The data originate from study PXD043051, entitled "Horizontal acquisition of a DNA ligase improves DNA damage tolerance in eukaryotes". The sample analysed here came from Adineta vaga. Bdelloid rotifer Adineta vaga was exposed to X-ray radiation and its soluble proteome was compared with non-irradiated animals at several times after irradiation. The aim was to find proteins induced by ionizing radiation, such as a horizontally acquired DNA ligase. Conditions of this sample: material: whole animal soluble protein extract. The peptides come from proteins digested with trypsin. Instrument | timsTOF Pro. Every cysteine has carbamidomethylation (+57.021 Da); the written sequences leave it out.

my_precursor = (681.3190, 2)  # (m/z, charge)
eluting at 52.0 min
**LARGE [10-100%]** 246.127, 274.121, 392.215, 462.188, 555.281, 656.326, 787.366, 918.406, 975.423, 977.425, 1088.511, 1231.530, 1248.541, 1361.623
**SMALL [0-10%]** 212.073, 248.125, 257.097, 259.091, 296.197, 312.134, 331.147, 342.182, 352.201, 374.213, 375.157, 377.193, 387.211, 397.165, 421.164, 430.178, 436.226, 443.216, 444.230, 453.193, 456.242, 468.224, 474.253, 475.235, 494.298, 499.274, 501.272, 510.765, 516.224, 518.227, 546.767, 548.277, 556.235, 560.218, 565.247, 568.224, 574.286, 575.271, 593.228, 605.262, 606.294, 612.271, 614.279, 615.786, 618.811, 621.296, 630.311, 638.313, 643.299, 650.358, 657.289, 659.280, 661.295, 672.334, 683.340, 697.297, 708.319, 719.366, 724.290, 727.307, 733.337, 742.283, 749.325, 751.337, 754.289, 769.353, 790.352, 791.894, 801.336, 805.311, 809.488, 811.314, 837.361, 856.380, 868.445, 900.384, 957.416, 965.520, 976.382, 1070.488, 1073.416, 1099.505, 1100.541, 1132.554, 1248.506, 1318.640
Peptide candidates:
* ICLGMMTYGTSK [0.99]
Modified residues: only the fixed ones | Formula: C57H96N14O18S3 | Calculated monoisotopic mass: 1360.6189 Da | Precursor error: +3.3 ppm | Bond coverage: 8 of 11 | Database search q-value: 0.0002 | Neutral mass: 1360.623 Da | Order taken from the database: G9-K12
What each peak is:
246.127 → a2
274.121 → b2
331.147 → internal CLG
387.211 → b3
392.215 → y4
444.230 → b4
462.188 → internal CLGM
555.281 → y5
575.271 → b5
638.313 → y6-18
656.326 → y6
769.353 → y7-18
787.366 → y7
900.384 → y8-18
918.406 → y8
957.416 → y9-18
975.423 → y9
1070.488 → y10-18
1088.511 → y10
1231.530 → y11-17
1248.541 → y11
1361.623 → prec